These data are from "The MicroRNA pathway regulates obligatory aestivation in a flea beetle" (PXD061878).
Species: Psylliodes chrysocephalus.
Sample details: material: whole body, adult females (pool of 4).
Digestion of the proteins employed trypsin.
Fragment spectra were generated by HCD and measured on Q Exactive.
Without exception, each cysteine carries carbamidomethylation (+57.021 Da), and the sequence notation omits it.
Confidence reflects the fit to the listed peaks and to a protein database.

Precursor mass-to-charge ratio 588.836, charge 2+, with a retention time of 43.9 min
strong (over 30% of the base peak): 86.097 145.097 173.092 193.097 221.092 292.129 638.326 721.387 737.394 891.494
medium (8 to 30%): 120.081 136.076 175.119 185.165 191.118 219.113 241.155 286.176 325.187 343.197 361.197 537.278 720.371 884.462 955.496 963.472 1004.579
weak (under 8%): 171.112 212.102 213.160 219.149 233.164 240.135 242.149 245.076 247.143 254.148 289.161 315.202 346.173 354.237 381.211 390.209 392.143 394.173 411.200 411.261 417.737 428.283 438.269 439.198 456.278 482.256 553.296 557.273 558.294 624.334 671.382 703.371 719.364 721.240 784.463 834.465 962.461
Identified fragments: 381.211 is y3 +SFK, 482.256 is y4 +T, 553.296 is y5 +A, 624.334 is y6 +A, 721.387 is y7 +P, 361.197 is y7^2, 834.465 is y8 +L, 417.737 is y8^2, 891.494 is y9 +G, 1004.579 is y10 +L, 173.092 is b2 +TA, 286.176 is b3 +L, 343.197 is b4 +G, 456.278 is b5 +L, 703.371 is y7-18, 325.187 is b4-18, 438.269 is b5-18, 145.097 is a2, 315.202 is a4, 428.283 is a5, 171.112 is int(LG), 240.135 is int(PAA), 242.149 is int(ALG), 86.097 is immonium L/I, 120.081 is immonium F
Interpretation: TALGLPAATSFK
Match confidence: very high, 99%
Monoisotopic mass: 1175.6550 Da
Intensity explained: 47%
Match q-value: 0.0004
Protein: Bifunctional purine biosynthesis protein ATIC (PSYICH_LOCUS1701, A0A9P0CFK2)
Position in protein: 257-268
Organism: Psylliodes chrysocephalus
Neutral mass: 1175.657 Da